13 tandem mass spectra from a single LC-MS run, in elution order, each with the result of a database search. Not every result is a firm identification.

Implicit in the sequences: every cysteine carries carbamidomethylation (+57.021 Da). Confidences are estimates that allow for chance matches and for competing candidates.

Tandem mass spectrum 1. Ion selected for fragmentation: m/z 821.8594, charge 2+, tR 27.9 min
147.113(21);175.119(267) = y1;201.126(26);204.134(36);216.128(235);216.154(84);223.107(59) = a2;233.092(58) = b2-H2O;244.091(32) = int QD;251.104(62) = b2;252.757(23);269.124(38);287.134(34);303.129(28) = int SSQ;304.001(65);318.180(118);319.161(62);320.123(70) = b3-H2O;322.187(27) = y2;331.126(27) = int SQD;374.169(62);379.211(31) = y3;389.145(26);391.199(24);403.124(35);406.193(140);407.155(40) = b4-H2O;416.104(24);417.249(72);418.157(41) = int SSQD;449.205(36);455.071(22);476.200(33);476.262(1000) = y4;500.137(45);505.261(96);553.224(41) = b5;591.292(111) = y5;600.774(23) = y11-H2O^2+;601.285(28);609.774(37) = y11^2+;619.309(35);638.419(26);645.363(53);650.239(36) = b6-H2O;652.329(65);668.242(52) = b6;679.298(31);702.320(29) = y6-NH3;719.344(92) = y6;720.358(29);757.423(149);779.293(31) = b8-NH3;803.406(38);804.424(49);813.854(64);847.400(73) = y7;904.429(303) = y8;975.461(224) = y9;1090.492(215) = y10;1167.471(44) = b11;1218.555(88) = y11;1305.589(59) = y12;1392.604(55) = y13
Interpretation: YSSSQDAGQQDPGFR 0.99
Elemental formula: C68H99N21O27 | Calculated mass: 1641.7019 Da | Matched intensity: 63% | Bond coverage: 13 of 14

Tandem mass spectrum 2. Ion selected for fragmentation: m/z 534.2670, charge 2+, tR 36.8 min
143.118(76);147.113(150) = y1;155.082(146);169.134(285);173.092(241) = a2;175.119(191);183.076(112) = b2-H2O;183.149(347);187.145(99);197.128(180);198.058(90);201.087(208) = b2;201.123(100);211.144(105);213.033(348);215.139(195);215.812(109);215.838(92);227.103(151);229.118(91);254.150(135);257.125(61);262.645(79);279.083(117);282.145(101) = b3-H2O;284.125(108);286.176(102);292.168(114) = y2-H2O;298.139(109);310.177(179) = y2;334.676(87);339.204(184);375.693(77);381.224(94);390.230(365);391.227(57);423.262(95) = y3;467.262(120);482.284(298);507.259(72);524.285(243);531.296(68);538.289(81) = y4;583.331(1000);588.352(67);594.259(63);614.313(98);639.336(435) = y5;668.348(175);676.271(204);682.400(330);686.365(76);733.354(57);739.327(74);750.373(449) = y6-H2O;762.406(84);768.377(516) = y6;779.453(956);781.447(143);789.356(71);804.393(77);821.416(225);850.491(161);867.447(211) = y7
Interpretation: EAVETDLYK 0.99
Elemental formula: C47H74N10O18 | Calculated mass: 1066.5183 Da | Matched intensity: 25% | Bond coverage: 7 of 8

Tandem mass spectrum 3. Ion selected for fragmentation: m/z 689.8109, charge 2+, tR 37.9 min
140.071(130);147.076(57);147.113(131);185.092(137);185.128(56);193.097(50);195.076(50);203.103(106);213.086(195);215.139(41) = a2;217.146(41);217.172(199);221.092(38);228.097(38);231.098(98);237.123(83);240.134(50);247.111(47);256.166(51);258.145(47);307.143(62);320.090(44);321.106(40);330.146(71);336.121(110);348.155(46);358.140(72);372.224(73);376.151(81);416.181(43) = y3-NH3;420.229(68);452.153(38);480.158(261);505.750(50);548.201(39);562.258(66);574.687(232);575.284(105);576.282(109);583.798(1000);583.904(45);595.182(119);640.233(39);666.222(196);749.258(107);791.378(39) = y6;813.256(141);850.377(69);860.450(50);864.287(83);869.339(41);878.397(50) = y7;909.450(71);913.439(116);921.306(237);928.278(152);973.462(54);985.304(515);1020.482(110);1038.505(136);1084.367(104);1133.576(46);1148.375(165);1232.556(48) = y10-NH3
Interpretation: ELEESMVQEER 0.60

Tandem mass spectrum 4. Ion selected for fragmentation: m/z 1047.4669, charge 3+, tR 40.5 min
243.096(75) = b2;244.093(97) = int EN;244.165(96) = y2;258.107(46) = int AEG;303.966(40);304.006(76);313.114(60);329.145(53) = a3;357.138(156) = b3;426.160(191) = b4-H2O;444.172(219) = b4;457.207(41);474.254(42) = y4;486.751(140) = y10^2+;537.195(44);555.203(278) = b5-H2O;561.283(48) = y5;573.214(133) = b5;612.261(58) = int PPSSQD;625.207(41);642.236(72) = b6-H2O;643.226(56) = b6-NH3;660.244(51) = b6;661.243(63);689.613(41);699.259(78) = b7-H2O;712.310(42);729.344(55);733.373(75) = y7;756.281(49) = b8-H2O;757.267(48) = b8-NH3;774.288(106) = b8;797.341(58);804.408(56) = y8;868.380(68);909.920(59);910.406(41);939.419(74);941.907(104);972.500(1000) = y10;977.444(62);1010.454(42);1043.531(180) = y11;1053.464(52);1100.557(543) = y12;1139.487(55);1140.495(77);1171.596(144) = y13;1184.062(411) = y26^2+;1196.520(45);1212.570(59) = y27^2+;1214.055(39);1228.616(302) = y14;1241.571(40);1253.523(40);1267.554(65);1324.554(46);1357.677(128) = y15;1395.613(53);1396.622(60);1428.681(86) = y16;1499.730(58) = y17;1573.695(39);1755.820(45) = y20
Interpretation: (ac)-AENSESGGPPSSQDNAAAAEGAGAPAATASTEPK 0.99
Elemental formula: C126H198N38O56 | Calculated mass: 3139.3814 Da | Matched intensity: 76% | Bond coverage: 21 of 33

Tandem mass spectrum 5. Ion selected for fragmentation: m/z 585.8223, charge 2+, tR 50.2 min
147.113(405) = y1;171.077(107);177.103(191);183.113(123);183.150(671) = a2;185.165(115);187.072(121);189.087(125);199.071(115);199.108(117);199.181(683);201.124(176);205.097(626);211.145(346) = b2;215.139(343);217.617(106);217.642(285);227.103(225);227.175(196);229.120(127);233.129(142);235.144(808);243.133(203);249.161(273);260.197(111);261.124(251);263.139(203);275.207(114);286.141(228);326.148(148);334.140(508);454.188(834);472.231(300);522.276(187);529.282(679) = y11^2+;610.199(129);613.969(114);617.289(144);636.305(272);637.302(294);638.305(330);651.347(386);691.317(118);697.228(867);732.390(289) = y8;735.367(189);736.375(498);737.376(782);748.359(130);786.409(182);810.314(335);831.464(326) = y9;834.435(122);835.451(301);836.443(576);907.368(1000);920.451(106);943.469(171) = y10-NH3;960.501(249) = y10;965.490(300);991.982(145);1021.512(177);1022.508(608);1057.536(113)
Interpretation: IPEVGSLGAAEK 0.90
Elemental formula: C51H87N13O18 | Calculated mass: 1169.6292 Da | Matched intensity: 16% | Bond coverage: 5 of 11

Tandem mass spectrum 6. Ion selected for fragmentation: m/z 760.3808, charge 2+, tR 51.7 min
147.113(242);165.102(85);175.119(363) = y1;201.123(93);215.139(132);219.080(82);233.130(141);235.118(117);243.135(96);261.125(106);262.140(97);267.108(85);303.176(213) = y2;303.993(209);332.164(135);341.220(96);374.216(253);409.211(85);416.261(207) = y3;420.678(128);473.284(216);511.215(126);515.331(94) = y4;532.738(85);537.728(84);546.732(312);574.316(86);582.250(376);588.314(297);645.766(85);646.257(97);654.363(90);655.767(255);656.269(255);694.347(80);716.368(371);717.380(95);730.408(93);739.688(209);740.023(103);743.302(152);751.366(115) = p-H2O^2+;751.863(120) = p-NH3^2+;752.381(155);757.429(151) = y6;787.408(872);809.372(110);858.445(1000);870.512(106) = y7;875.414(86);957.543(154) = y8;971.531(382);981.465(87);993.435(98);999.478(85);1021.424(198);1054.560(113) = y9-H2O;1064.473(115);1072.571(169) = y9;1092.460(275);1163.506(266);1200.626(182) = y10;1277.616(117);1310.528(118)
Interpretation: ATM(ox)QDSLNQVLQR 0.99
Elemental formula: C61H106N20O23S | Calculated mass: 1518.7460 Da | Matched intensity: 17% | Bond coverage: 9 of 12
Apparently also in the isolation window: ADRDESSPYAAM(ox)LAAQDVAQR (3+, m/z 761.02): y3 374.216, y4 473.284, y6 716.368, y7 787.408, y8 858.445, b9 1021.424, b10 1092.460, b12 1310.528

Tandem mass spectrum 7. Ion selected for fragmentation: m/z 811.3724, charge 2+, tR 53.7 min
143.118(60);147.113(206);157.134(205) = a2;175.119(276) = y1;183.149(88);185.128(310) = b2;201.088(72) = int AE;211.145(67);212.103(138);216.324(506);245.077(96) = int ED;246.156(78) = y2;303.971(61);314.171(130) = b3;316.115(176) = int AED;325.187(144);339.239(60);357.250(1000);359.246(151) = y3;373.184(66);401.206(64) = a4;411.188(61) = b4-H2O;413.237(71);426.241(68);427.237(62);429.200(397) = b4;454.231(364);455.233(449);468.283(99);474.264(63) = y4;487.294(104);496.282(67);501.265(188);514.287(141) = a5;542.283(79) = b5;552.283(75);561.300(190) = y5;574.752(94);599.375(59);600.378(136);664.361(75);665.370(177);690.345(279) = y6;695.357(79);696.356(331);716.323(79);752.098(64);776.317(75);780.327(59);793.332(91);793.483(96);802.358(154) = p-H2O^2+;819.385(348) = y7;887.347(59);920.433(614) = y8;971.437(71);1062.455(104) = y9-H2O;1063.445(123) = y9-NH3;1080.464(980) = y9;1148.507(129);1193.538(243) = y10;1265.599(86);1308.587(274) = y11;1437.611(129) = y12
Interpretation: LAEDLCTEESDLAR 0.99
Elemental formula: C65H108N18O28S | Calculated mass: 1620.7301 Da | Matched intensity: 50% | Bond coverage: 12 of 13

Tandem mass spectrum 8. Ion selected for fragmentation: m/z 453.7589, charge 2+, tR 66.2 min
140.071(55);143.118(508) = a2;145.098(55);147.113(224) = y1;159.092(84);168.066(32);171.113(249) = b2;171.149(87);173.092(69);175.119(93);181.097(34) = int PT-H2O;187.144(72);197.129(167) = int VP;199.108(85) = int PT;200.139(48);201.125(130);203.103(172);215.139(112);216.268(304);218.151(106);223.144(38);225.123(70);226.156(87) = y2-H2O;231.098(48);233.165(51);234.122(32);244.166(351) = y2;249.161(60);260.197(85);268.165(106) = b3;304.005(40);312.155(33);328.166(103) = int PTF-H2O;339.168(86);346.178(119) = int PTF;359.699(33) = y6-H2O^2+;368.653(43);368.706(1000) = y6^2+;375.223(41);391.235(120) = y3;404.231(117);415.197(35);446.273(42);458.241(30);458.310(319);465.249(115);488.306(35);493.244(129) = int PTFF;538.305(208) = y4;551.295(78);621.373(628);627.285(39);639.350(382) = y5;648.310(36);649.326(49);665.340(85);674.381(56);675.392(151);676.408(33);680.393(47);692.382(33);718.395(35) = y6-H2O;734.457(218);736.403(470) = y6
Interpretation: AVPTFFPK 0.99
Elemental formula: C46H67N9O10 | Calculated mass: 905.5011 Da | Matched intensity: 51% | Bond coverage: 6 of 7

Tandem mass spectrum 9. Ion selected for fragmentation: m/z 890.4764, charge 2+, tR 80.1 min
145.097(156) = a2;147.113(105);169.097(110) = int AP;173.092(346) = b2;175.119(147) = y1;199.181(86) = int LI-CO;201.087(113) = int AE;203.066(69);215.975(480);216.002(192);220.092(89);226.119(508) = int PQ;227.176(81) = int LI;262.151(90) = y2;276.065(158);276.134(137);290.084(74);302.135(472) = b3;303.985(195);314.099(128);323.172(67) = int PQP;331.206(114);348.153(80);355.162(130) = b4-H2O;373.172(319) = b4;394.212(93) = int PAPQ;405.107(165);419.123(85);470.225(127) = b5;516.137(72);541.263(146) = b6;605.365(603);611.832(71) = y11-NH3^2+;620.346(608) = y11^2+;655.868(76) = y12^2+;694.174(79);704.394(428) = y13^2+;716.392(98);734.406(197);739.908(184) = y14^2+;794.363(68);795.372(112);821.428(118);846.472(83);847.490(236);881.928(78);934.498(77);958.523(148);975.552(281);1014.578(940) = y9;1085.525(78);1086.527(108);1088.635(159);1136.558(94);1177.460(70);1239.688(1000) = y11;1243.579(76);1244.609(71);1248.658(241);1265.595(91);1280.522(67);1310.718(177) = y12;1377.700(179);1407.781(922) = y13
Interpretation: TAEAPAPQPAAWTLISR 0.99
Elemental formula: C80H126N22O24 | Calculated mass: 1778.9315 Da | Matched intensity: 57% | Bond coverage: 8 of 16
Apparently also in the isolation window: DCEECIQLEPTFIK (2+, m/z 891.41): y1 147.113, b2 276.065, b3 405.107, y5 605.365, y6 734.406, y7 847.490, y8 975.552, y9 1088.635

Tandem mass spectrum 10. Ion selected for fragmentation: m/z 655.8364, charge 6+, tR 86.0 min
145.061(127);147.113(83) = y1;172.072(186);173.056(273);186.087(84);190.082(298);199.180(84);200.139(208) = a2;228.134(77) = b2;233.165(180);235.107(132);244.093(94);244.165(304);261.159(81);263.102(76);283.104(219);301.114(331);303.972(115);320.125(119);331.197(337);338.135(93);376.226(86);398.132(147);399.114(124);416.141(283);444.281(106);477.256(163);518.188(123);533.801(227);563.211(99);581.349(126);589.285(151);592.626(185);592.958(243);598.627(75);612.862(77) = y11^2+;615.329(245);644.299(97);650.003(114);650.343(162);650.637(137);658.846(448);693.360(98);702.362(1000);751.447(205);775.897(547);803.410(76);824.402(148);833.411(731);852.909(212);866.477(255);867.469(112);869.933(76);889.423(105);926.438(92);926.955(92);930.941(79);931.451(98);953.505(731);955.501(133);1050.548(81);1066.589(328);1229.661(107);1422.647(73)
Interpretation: NIQVDSPYEISRGPDELHYTYLDTFGRPVIVAHK 0.60

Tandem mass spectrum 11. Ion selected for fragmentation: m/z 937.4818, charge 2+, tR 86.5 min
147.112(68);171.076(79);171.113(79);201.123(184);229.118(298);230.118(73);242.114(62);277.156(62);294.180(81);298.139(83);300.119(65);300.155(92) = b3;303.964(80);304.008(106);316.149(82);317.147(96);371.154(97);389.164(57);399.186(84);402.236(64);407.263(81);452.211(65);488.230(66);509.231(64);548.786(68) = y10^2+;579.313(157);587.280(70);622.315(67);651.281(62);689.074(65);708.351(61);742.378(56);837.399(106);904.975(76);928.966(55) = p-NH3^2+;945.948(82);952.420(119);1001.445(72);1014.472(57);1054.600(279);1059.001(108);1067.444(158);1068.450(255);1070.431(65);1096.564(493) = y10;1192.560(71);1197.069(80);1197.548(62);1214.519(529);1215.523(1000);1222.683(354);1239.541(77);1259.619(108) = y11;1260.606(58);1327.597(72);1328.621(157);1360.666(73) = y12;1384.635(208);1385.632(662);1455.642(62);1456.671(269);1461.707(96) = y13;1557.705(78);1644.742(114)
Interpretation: EAVITTYPPDLDVIDGR 0.90
Elemental formula: C83H132N20O29 | Calculated mass: 1872.9469 Da | Matched intensity: 11% | Bond coverage: 5 of 16
Apparently also in the isolation window: VESTAGIFDDEEGDLFK (2+, m/z 936.43): y1 147.112, b2 229.118, y2 294.180, b3 316.149, y3 407.263, b5 488.230, y5 579.313, y6 708.351, y7 837.399, y8 952.420, y9 1067.444, y10 1214.519, y11 1327.597

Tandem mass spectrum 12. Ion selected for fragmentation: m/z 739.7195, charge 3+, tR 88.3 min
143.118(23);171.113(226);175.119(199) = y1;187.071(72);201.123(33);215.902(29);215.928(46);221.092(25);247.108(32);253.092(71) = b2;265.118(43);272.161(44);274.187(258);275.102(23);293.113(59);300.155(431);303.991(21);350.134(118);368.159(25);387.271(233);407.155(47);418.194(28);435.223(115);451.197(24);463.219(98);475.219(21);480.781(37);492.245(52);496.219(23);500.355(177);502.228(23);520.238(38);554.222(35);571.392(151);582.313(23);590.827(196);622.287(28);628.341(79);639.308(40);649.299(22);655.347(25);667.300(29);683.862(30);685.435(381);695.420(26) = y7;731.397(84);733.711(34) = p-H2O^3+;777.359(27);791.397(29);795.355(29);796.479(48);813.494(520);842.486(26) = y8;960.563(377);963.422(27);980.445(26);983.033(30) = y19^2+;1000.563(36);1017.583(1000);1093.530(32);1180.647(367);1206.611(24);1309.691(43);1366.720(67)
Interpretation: DHSSLLQGTLADHFGVLPGPR 0.60
Apparently also in the isolation window: LGEYGFQNALIVR (2+, m/z 740.40): b2 171.113, y2 274.187, b3 300.155, y3 387.271, b4 463.219, y4 500.355, b5 520.238, y5 571.392, y6 685.435, y7 813.494, y8 960.563, b9 980.445, y9 1017.583, b10 1093.530, y10 1180.647, b11 1206.611, y11 1309.691

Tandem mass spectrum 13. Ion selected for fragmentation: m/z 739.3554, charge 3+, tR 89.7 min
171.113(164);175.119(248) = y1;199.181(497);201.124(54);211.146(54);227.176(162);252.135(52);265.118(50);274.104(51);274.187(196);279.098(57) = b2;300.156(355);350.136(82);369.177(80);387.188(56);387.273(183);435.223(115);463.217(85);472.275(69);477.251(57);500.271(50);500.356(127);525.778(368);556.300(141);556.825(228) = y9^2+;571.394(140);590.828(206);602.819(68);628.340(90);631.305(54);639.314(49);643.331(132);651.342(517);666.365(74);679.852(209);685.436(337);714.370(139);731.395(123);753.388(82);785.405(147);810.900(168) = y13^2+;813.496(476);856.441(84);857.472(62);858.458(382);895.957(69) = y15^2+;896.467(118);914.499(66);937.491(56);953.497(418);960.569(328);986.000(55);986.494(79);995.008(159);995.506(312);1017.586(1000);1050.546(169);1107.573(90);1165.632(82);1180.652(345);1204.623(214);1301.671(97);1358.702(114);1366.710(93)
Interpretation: YDFGIYDDDPEIITLDRR 0.90
Elemental formula: C99H146N24O34 | Calculated mass: 2215.0433 Da | Matched intensity: 7% | Bond coverage: 5 of 17

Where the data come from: Biological source: Bos taurus. The sample: material: testes parenchyma. The protease here was trypsin. Spectra from Q Exactive, fragmentation method HCD.